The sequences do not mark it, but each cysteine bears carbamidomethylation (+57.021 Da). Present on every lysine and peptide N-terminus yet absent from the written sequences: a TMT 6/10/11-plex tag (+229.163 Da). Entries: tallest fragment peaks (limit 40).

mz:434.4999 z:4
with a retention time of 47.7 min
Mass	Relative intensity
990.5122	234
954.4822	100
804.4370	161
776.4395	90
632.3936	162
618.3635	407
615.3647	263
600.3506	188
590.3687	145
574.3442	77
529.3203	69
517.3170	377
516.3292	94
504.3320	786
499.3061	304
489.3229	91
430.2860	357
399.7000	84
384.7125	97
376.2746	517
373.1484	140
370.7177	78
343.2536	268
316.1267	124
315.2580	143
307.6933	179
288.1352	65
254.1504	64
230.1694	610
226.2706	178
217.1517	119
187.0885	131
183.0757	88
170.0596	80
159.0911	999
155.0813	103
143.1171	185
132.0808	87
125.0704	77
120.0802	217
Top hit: LSSTWEGIQAGK (99%)
PTMs: only the fixed ones
Precursor mass error: -0.7 ppm
Explained intensity: 76%
Cleavages seen: 10 of 11
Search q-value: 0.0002
Protein's organism: Homo sapiens
Observed mass: 1733.970 Da
What each peak is: 159.0911 W immonium; 217.1517 y2^2; 230.1694 intact tag; 288.1352 internal TW; 315.2580 a1; 316.1267 internal WE; 343.2536 b1; 373.1484 internal WEG; 376.2746 y1; 430.2860 b2; 489.3229 a3; 499.3061 b3-H2O; 504.3320 y3; 517.3170 b3; 590.3687 a4; 600.3506 b4-H2O; 615.3647 y4-NH3; 618.3635 b4; 632.3936 y4; 804.4370 b5; 990.5122 b7

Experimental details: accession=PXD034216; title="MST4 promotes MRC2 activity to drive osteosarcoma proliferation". In terms of species, the sample is from Homo sapiens. The sample: strain: SaOS-2; material: osteosarcoma cells; tmt mix: MST4 overexpression and empty vector control, three replicates each. The proteins were cleaved with trypsin. For these measurements the instrument was Orbitrap Fusion and fragmentation was done by HCD.